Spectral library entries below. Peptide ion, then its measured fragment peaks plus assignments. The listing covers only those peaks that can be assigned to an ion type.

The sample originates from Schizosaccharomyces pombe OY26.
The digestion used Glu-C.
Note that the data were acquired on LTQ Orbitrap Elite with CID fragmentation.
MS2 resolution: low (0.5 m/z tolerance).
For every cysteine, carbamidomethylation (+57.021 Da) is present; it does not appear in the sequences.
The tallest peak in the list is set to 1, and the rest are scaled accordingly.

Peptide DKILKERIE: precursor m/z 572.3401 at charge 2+
226.0;0.180 "b2-H2O+"
244.0;0.145 "b2+"
329.1;0.040 "a3+"
339.2;0.199 "b3-H2O+"
357.2;0.242 "b3+"
358.3;0.042 "b3+ 13C"
417.3;0.134 "y3+"
450.7;0.200 "y7++"
470.2;0.160 "b4+"
498.7;0.175 "b8++"
514.9;1.000 "y8++"
546.2;0.463 "y4+"
547.3;0.094 "y4+ 13C"
674.3;0.687 "y5+"
675.3;0.236 "y5+ 13C"
787.4;0.975 "y6+"
788.3;0.397 "y6+ 13C"
900.5;0.449 "y7+"
901.7;0.189 "y7+ 13C"
Posterior probability: 99%

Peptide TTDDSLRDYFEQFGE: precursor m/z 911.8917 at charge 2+
352.2;0.244 "y3+"
405.2;0.162 "a4+"
462.2;0.133 "y4-H2O+"
480.2;0.226 "y4+"
591.3;0.087 "y5-H2O+"
609.3;0.140 "y5+"
672.3;0.114 "b11++"
756.3;0.154 "y6+"
789.3;0.440 "b7+"
790.5;0.091 "b7+ 13C"
809.9;0.750 "b13++"
838.6;0.362 "b14++"
1039.5;0.086 "a9+"
1067.5;0.863 "b9+"
1068.5;0.499 "b9+ 13C"
1190.5;0.145 "y9+"
1191.7;0.125 "y9+ 13C"
1214.5;1.000 "b10+"
1215.5;0.496 "b10+ 13C"
1343.6;0.713 "b11+"
1344.6;0.623 "b11+ 13C"
1453.8;0.075 "b12-H2O+"
1471.7;0.688 "b12+"
1472.7;0.636 "b12+ 13C"
Posterior probability: 99%

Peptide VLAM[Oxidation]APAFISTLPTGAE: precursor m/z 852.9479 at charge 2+
456.1;0.034 "y5-H2O+"
474.1;0.700 "y5+"
502.4;0.053 "b5+"
587.2;0.185 "y6+"
775.4;0.668 "y8+"
776.3;0.071 "y8+ 13C"
817.4;0.228 "b8+"
818.5;0.045 "b8+ 13C"
888.4;0.254 "y9+"
889.6;0.028 "y9+ 13C"
930.5;0.917 "b9+"
931.6;0.134 "b9+ 13C"
1035.6;0.051 "y10+"
1100.7;0.050 "b11-H2O+"
1118.6;0.199 "b11+"
1203.8;0.094 "y12+"
1204.8;0.026 "y12+ 13C"
1213.7;0.142 "b12-H2O+"
1231.7;1.000 "b12+"
1232.9;0.236 "b12+ 13C"
1274.7;0.033 "y13+"
Posterior probability: 99%

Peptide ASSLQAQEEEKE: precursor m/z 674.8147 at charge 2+
228.0;0.130 "b3-H2O+"
276.0;0.237 "y2+"
331.1;0.071 "a4+"
341.2;0.150 "b4-H2O+"
387.0;0.123 "y3-H2O+ or y6-H2O++"
405.1;0.177 "y3+"
469.2;0.141 "b5-H2O+"
487.3;0.165 "b5+"
495.9;0.095 "y8++"
516.1;0.247 "y4-H2O+"
534.2;0.211 "y4+"
552.4;0.127 "y9++"
558.4;0.160 "b6+"
587.0;0.569 "y10-H2O++"
595.8;0.106 "y10++"
639.4;0.116 "y11++"
645.2;0.362 "y5-H2O+"
773.3;0.073 "y6-H2O+"
774.2;0.197 "y6-NH3+"
791.3;0.401 "y6+"
792.3;0.144 "y6+ 13C"
815.3;0.105 "b8+"
844.3;0.113 "y7-H2O+"
862.3;1.000 "y7+"
863.4;0.381 "y7+ 13C"
944.4;0.099 "b9+"
973.3;0.200 "y8-NH3+"
974.5;0.081 "y8-NH3+ 13C"
990.4;0.481 "y8+"
991.4;0.242 "y8+ 13C"
1055.4;0.130 "b10-H2O+"
1056.5;0.087 "b10-H2O+ 13C"
1073.4;0.290 "b10+"
1074.4;0.114 "b10+ 13C"
1103.5;0.099 "y9+"
1104.6;0.073 "y9+ 13C"
1190.6;0.095 "y10+"
Posterior probability: 99%

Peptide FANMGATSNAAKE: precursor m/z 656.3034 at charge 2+
219.0;0.060 "b2+"
276.1;0.141 "y2+"
333.1;0.277 "b3+"
347.1;0.089 "y3+"
418.2;0.058 "y4+"
436.2;0.046 "a4+"
464.1;0.064 "b4+"
504.2;0.061 "b5-NH3+"
521.1;0.049 "b5+"
532.2;0.102 "y5+"
547.3;0.102 "y11++"
575.2;0.186 "b6-NH3+"
576.3;0.043 "b6-NH3+ 13C"
592.2;0.067 "b6+"
601.3;0.036 "y6-H2O+"
619.3;0.234 "y6+"
620.3;0.085 "y6+ 13C"
676.2;0.058 "b7-NH3+"
693.2;0.030 "b7+"
702.2;0.045 "y7-H2O+"
720.3;0.432 "y7+"
721.3;0.127 "y7+ 13C"
791.3;0.219 "y8+"
792.3;0.073 "y8+ 13C"
830.3;0.089 "y9-H2O+"
848.4;1.000 "y9+"
849.4;0.297 "y9+ 13C"
947.4;0.036 "b10-H2O+"
965.3;0.076 "b10+"
966.3;0.030 "b10+ 13C"
979.4;0.176 "y10+"
980.5;0.060 "y10+ 13C"
1018.4;0.075 "b11-H2O+"
1019.3;0.149 "b11-NH3+"
1020.5;0.040 "b11-NH3+ 13C"
1036.4;0.134 "b11+"
1037.4;0.070 "b11+ 13C"
1093.4;0.144 "y11+"
Posterior probability: 99%